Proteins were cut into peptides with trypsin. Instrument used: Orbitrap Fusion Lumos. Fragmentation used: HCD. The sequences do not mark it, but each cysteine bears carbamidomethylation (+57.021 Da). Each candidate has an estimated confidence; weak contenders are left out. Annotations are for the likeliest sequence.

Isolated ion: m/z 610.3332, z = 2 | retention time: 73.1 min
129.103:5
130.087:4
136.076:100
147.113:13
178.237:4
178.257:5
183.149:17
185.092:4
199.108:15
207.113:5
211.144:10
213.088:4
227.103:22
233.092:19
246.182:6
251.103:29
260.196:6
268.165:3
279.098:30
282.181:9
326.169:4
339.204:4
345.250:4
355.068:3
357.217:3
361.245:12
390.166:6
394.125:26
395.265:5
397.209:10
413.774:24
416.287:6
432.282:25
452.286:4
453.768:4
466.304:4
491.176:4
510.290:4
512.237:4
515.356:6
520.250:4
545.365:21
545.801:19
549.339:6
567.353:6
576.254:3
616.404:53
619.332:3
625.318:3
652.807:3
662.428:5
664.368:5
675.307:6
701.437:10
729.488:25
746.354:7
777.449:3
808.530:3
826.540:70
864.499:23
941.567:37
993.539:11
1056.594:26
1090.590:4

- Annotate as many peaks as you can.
  y1-H2O at 129.103; y1-NH3 at 130.087; Imm-Y at 136.076; y1 at 147.113; internal PI-CO at 183.149; internal DP-CO at 185.092; internal PI at 211.144; internal DP at 213.088; a2 at 251.103; y2 at 260.196; b2 at 279.098; internal PIA at 282.181; internal DPI at 326.169; y3 at 361.245; b3 at 394.125; internal PIAI at 395.265; internal DPIA at 397.209; y8++ at 413.774; y4 at 432.282; internal PIAIA at 466.304; b4 at 491.176; y5 at 545.365; internal PIAIAT at 567.353; y6 at 616.404; y7 at 729.488; y8-H2O at 808.530; y8 at 826.540; y9 at 941.567; y10 at 1056.594

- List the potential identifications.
  YDDPIAIATLK
Confidence in the match: 0.99
Other contenders: -

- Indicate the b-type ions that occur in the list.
  b2, b3 and b4.

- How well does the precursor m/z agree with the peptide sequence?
  Taking 610.3321 as the calculated m/z, the error equals +1.8 ppm.